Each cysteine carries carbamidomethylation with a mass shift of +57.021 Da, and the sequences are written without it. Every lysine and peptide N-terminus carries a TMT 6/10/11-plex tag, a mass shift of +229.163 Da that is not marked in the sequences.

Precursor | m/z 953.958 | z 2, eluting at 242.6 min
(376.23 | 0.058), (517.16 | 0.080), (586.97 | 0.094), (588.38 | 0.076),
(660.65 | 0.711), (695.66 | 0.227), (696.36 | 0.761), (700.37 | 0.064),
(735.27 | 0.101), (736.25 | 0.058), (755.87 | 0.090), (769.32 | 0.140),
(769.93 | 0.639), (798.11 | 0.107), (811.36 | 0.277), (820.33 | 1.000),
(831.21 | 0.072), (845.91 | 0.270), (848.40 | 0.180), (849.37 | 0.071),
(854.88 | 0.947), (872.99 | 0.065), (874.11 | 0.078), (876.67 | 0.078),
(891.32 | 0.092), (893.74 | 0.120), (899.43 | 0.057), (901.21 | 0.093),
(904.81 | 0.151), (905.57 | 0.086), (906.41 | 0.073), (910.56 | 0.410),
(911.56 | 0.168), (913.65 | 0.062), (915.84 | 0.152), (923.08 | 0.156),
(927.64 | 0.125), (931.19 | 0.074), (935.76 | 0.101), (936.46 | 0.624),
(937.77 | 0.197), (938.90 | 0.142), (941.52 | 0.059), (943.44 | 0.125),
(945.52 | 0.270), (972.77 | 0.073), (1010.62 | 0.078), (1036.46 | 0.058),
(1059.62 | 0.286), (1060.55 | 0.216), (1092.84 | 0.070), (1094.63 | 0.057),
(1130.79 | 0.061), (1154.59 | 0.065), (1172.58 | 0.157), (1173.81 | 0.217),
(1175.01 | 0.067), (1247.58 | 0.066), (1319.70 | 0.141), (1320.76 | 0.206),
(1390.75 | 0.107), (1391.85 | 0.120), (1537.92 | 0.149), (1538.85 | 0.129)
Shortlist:
1. QLMDNEVLM(+15.99)AFTSY | 90%
PTMs: oxidation on M9
Chemical formula: C81[13C]4H132N17[15N]O27S2
Explained intensity: 17%
Bonds covered: 5 of 13
Protein: Microsomal glutathione S-transferase 1 (Mgst1, P08011)
Residues: 6-19
Observed mass: 1905.901 Da
Cleavage: one end was not made by the enzyme
Fragment matches: {"y4": 517.16, "y5": 588.38, "b4-NH3": 700.37, "y6": 735.27, "y6 M+1": 736.25, "y7": 848.40, "y7 M+1": 849.37, "b6-NH3": 943.44, "b7": 1059.62, "b7 M+1": 1060.55, "b8-H2O": 1154.59, "b8 or y10-H2O": 1172.58, "b9": 1319.70, "b10": 1390.75, "b11": 1537.92, "b11 M+1": 1538.85}

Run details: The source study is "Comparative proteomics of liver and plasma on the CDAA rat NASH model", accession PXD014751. Sample: Rattus norvegicus. Conditions of this sample: strain: Han Wistar (RjHan:WI); time: 12 weeks on diet; diet: CDAA and CSAA animals mixed in one TMT plex. Enzyme used for proteolysis: trypsin. Acquisition: CID on Orbitrap Fusion Lumos. Fragments were measured at unit resolution, so match them within 0.5 m/z.